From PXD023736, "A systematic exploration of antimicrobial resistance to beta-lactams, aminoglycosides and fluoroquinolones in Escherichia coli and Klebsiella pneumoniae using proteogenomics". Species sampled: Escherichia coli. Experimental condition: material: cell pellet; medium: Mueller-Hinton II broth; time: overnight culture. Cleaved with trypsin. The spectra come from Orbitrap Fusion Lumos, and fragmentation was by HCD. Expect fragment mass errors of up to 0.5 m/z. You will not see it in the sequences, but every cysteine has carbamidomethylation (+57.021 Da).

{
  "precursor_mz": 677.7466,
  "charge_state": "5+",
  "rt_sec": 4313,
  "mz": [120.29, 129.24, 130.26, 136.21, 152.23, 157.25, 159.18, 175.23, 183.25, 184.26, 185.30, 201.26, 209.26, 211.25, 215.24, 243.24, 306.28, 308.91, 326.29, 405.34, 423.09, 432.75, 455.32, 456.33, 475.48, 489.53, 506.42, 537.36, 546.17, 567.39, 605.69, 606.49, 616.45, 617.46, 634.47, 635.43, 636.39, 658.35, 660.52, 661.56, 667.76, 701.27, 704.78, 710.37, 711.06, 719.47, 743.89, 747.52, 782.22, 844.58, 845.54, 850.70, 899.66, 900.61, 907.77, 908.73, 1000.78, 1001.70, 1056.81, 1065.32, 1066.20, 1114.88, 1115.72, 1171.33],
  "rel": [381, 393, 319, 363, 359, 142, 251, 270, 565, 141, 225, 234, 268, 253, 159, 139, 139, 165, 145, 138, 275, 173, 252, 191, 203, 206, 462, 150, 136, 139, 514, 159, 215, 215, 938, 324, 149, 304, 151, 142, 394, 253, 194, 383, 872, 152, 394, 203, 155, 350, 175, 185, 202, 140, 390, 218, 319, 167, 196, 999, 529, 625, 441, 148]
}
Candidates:
* LEVNRDHLLDELDHNWEVLAEPIQTVMR 0.99
Chemical formula: C148H234N42O47S
Calculated monoisotopic mass: 3383.6932 Da
Explained intensity: 47%
Bond coverage: 18 of 27
Peak annotations: 1065.32: b17++ | 634.47: y5 | 1114.88: b18++ | 605.69: b15+++ | 506.42: y4 | 667.76: b16+++ or b11++ | 907.77: b15++ | 844.58: y7 | 635.43: y5 iso1 | 1000.78: b16++ | 423.09: y7++ | 175.23: y1 | 159.18: immonium W | 617.46: y5-NH3 | 616.45: y5-H2O | 489.53: b8++ | 747.52: y6 | 850.70: b14++ | 845.54: y7 iso1 | 432.75: b7++ | 215.24: a2 | 782.22: b13++ | 1171.33: b19++ | 157.25: y1-H2O | 243.24: b2 | 306.28: y2 | 405.34: y3 | 546.17: b9++